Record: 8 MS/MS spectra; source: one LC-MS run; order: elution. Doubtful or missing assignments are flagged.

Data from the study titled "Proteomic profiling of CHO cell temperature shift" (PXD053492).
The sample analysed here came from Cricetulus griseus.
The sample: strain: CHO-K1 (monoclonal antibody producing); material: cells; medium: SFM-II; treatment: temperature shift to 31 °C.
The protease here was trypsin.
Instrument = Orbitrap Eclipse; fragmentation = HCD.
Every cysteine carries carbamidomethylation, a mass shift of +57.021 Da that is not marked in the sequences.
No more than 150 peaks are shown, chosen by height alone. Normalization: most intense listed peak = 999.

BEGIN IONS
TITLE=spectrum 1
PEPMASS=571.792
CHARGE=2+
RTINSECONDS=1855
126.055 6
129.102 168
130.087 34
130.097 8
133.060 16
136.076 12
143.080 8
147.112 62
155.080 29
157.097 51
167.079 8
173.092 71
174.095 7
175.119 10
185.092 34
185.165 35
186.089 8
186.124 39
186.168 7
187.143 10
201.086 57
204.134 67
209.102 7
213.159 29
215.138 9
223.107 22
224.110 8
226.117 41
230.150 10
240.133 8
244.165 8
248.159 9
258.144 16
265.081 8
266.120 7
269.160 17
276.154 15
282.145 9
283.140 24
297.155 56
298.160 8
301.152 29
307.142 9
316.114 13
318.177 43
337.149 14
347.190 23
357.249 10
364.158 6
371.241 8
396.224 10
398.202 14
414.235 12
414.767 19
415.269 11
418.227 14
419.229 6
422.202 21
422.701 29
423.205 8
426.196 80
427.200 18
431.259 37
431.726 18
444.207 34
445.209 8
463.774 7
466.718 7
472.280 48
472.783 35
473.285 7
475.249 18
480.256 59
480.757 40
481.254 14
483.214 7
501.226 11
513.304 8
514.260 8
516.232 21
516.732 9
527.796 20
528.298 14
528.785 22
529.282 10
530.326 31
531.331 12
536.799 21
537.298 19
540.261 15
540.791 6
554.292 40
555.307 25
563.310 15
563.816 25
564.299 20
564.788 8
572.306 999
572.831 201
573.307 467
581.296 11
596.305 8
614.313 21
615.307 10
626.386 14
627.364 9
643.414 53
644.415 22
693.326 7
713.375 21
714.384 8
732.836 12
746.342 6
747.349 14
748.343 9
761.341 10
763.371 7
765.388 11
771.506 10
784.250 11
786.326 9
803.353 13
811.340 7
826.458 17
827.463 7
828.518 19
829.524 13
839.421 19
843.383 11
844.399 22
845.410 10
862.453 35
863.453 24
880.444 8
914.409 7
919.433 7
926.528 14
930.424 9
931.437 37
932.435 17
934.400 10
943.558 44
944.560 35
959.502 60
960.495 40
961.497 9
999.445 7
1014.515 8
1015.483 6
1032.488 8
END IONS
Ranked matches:
1) PSIPPASDTEK at M+1 [more likely than not]
Neutral mass: 1141.569 Da (M+1 peak)
Fragment ions: 129.102 [y1-H2O], 130.087 [y1-NH3], 147.112 [y1], 157.097 [a2], 167.079 [b2-H2O], 185.092 [b2], 258.144 [y2-H2O], 276.154 [y2], 422.701 [y8²⁺], 423.205 [y8²⁺ M+1], 563.310 [b6], 747.349 [y7], 844.399 [y8]

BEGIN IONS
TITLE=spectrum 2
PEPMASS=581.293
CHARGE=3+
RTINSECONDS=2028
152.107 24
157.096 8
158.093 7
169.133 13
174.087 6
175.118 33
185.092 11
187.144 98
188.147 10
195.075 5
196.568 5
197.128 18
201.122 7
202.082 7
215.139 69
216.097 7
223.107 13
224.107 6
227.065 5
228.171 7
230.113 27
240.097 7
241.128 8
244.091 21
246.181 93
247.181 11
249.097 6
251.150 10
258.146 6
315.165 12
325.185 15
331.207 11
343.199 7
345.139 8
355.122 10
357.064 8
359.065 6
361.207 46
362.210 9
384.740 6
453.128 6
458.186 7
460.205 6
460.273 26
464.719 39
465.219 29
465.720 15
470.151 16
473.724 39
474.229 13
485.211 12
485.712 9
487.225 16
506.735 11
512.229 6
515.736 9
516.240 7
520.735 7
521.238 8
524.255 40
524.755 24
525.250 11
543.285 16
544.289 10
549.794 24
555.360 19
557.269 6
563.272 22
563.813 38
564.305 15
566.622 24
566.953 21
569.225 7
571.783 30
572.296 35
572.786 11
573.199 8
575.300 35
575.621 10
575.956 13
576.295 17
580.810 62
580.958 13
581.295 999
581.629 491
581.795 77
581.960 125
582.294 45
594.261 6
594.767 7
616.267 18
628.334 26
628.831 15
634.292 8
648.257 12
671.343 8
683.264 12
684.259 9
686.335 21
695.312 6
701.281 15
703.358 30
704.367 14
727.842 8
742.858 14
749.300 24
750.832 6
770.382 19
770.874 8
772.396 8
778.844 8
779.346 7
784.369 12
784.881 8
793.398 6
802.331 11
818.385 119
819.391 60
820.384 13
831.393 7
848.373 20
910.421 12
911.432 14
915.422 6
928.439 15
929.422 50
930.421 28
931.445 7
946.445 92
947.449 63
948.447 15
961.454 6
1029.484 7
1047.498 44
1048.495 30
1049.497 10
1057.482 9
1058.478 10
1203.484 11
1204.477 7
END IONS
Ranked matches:
1) TRNDEPTCGRPLGIR [highly likely]
Formula: C70H120N26O24S | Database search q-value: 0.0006 | Protein's organism: Cricetulus griseus | Neutral mass: 1740.857 Da | Order taken from the database: T1-D4, P6-R10, P11-G13
Fragment ions: 158.093 [y1-NH3], 175.118 [y1], 241.128 [b2-NH3], 487.225 [b4], 555.360 [y5], 563.813 [y10²⁺], 575.621 [precursor-NH3³⁺], 575.956 [precursor-NH3³⁺ M+1], 576.295 [precursor-NH3³⁺ M+2], 581.295 [precursor³⁺], 581.629 [precursor³⁺ M+1], 581.960 [precursor³⁺ M+2], 582.294 [precursor³⁺ M+3], 594.261 [b10²⁺], 594.767 [b10²⁺ M+1], 616.267 [b5], 628.334 [y11²⁺], 628.831 [y11²⁺ M+1], 695.312 [b6-H2O], 727.842 [b13²⁺]

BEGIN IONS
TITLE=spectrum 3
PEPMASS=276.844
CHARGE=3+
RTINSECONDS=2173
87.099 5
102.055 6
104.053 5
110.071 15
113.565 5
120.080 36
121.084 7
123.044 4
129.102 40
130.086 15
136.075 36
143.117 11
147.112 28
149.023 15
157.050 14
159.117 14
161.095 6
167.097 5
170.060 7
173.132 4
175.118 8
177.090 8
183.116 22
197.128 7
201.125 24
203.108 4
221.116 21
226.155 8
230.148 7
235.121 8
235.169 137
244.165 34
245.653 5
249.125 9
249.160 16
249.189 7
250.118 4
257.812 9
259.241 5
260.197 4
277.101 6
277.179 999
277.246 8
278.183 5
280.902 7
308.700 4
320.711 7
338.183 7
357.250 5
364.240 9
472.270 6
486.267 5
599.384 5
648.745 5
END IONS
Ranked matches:
1) TKLELPK [almost certain]
Formula: C38H69N9O11 | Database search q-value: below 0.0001 | Neutral mass: 827.510 Da | Order taken from the database: L3-E4
Fragment ions: 102.055 [immonium E], 129.102 [y1-H2O], 130.086 [y1-NH3], 147.112 [y1], 226.155 [y2-H2O], 230.148 [b2], 244.165 [y2], 357.250 [y3], 364.240 [y6²⁺], 472.270 [b4], 599.384 [y5]

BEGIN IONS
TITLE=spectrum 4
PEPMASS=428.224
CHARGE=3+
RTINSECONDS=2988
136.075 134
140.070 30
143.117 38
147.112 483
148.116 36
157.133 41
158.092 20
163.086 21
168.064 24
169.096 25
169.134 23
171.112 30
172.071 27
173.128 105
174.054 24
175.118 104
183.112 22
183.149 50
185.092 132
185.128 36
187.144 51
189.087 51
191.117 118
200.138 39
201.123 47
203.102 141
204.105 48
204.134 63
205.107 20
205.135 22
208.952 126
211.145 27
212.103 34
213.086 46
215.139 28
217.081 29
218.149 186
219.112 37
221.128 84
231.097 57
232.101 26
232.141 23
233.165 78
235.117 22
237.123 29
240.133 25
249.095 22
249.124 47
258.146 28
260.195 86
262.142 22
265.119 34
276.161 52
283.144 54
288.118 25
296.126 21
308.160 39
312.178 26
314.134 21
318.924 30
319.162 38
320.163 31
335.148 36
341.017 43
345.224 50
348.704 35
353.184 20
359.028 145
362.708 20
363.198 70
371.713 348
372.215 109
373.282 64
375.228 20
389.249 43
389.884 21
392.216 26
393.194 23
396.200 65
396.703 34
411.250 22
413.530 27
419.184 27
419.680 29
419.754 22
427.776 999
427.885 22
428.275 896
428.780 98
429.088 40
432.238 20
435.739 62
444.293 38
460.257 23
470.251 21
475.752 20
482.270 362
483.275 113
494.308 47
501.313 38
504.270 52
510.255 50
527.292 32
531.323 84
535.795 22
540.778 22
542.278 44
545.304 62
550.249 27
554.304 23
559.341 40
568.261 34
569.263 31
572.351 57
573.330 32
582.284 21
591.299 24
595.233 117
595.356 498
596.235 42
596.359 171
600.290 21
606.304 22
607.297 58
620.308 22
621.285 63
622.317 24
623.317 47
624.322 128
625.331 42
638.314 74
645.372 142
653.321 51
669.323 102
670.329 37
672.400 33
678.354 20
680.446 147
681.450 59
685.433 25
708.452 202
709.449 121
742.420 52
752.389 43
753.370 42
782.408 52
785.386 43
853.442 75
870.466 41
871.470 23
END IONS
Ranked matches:
1) DPTVSSHLIDAK [almost certain]
Formula: C55H91N15O20 | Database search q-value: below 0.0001 | Neutral mass: 1281.650 Da | Order taken from the database: none
Fragment ions: 147.112 [y1], 148.116 [y1 M+1], 185.092 [a2], 200.138 [y2-H2O], 201.123 [y2-NH3], 213.086 [b2], 218.149 [y2], 296.126 [b3-H2O], 314.134 [b3], 348.704 [y6²⁺], 389.884 [y11³⁺], 392.216 [y7²⁺], 435.739 [y8²⁺], 475.752 [b9²⁺], 535.795 [y10²⁺], 559.341 [y5], 853.442 [y8-NH3], 870.466 [y8], 871.470 [y8 M+1]
Looks chimeric with: LPNSVLGR (2+), giving 175.118 [y1], 211.145 [b2], 232.141 [y2], 345.224 [y3], 444.293 [y4], 531.323 [y5], 742.420 [y7]

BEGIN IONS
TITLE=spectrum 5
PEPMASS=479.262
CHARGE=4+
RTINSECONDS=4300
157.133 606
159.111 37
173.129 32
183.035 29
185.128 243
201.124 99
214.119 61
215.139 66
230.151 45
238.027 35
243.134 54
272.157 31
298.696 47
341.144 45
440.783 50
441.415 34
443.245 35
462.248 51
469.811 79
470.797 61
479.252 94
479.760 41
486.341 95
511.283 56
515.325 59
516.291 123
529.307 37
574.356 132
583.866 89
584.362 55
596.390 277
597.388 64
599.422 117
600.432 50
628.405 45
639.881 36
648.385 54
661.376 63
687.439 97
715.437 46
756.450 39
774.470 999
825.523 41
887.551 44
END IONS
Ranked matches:
1) IEDNFEDIITKPPVRK [highly likely]
Formula: C86H140N22O27 | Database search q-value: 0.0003 | Neutral mass: 1913.019 Da | Order taken from the database: I1-E2, D3-F5, D7-I8, T10-K11, P12-K16
Fragment ions: 215.139 [a2], 243.134 [b2], 298.696 [y5²⁺], 469.811 [y8²⁺], 583.866 [y10²⁺], 584.362 [y10²⁺ M+1], 596.390 [y5], 597.388 [y5 M+1], 639.881 [y11-NH3²⁺], 648.385 [y11²⁺], 825.523 [y7]

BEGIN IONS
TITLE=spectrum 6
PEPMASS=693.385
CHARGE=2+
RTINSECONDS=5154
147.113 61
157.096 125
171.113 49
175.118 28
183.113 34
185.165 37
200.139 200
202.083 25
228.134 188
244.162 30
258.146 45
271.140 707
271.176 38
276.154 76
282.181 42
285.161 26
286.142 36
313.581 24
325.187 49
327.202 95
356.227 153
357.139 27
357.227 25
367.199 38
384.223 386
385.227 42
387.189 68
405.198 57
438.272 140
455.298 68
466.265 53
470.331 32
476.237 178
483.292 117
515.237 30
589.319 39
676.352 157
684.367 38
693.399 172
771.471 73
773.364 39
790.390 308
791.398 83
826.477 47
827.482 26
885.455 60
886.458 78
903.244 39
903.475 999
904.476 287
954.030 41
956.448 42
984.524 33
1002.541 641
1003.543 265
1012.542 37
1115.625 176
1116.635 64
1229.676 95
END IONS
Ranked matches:
1) GVNLVLNSLAEEK [almost certain]
Formula: C60H104N16O21 | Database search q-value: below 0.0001 | Neutral mass: 1384.755 Da | Order taken from the database: G1-V2
Fragment ions: 147.113 [y1], 157.096 [b2], 200.139 [NL-CO internal], 202.083 [NS internal], 228.134 [NL internal], 258.146 [y2-H2O], 271.140 [b3], 276.154 [y2], 327.202 [VNL internal], 356.227 [a4], 357.227 [a4 M+1], 367.199 [b4-NH3], 384.223 [b4], 385.227 [b4 M+1], 387.189 [y3-H2O], 405.198 [y3], 455.298 [a5], 466.265 [b5-NH3], 476.237 [y4], 483.292 [b5], 589.319 [y5], 676.352 [y6], 684.367 [precursor-H2O²⁺], 773.364 [y7-NH3], 790.390 [y7], 791.398 [y7 M+1], 885.455 [y8-H2O], 886.458 [y8-NH3], 903.475 [y8], 904.476 [y8 M+1], 984.524 [y9-H2O], 1002.541 [y9], 1003.543 [y9 M+1], 1115.625 [y10], 1116.635 [y10 M+1], 1229.676 [y11]

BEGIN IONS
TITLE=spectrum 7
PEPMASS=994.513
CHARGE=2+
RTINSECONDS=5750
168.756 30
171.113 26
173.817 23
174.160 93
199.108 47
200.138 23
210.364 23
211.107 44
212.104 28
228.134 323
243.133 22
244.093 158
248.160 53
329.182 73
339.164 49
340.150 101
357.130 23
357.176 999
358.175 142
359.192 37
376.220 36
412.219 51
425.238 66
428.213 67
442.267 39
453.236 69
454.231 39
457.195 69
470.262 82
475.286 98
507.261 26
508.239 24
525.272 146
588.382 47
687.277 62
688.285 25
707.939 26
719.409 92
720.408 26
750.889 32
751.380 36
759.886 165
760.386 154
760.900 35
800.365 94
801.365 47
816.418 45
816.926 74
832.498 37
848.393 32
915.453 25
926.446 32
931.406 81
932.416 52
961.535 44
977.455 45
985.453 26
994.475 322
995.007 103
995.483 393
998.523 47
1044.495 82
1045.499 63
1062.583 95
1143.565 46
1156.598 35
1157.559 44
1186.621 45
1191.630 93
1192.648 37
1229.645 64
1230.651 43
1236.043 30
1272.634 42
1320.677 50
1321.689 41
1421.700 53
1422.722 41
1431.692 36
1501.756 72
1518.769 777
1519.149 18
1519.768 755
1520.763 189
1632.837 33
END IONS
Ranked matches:
1) INELPTEETEIMIVQTK [almost certain]
Formula: C86H146N20O31S | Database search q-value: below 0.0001 | Neutral mass: 1987.011 Da | Order taken from the database: I1-N2, M12-I13, T16-K17
Fragment ions: 171.113 [PT-CO internal], 199.108 [PT internal], 200.138 [a2], 211.107 [b2-NH3], 228.134 [b2], 243.133 [EL internal], 244.093 [NE internal], 248.160 [y2], 329.182 [a3], 339.164 [b3-H2O], 340.150 [b3-NH3], 357.176 [b3], 359.192 [y3-NH3], 376.220 [y3], 442.267 [a4], 453.236 [b4-NH3], 454.231 [NELP internal], 457.195 [PTEE internal], 470.262 [b4], 475.286 [y4], 687.277 [PTEETE internal], 688.285 [PTEETE internal M+1], 719.409 [y6], 720.408 [y6 M+1], 750.889 [y13-H2O²⁺], 751.380 [y13-NH3²⁺], 759.886 [y13²⁺], 760.386 [y13²⁺ M+1], 816.418 [y14²⁺], 816.926 [y14²⁺ M+1], 832.498 [y7], 926.446 [b8], 961.535 [y8], 1062.583 [y9], 1191.630 [y10], 1320.677 [y11], 1321.689 [y11 M+1], 1421.700 [y12], 1501.756 [y13-NH3], 1518.769 [y13], 1519.768 [y13 M+1], 1520.763 [y13 M+2]

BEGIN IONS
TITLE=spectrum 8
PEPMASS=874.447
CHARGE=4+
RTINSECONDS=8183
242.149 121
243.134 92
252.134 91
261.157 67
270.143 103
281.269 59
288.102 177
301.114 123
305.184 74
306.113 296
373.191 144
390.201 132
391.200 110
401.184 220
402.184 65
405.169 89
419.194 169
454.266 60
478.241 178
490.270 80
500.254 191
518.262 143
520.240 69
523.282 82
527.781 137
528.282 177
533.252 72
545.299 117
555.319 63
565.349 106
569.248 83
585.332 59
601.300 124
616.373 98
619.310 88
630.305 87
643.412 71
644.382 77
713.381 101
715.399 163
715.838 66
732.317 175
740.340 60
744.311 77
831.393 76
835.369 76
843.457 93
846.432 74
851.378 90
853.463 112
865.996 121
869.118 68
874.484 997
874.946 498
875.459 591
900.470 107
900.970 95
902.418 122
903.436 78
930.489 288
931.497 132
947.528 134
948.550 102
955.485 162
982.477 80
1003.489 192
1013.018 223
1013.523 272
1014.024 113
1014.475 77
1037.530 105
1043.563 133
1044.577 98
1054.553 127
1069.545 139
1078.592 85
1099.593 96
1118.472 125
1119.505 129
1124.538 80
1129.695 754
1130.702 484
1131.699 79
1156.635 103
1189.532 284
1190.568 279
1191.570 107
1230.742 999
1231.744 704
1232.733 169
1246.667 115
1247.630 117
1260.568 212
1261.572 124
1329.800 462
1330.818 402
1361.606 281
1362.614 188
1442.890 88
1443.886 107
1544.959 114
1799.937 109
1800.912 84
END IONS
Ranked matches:
1) QTEQLLNQVLSSEPQPVCAESLLSQAVEQLR [highly likely]
Formula: C148H248N42O53S | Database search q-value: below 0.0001 | Neutral mass: 3493.759 Da | Order taken from the database: Q1-L6, N7-Q8, L10-E13, P14-Q15, P16-L22, E28-R31
Fragment ions: 528.282 [y4-NH3], 545.299 [y4], 644.382 [y5], 713.381 [b6], 715.399 [y6], 843.457 [y7], 900.470 [y16²⁺], 900.970 [y16²⁺ M+1], 930.489 [y8], 931.497 [y8 M+1], 955.485 [b8], 1013.018 [y18²⁺], 1013.523 [y18²⁺ M+1], 1014.024 [y18²⁺ M+2], 1037.530 [b9-NH3], 1043.563 [y9], 1054.553 [b9], 1799.937 [y16]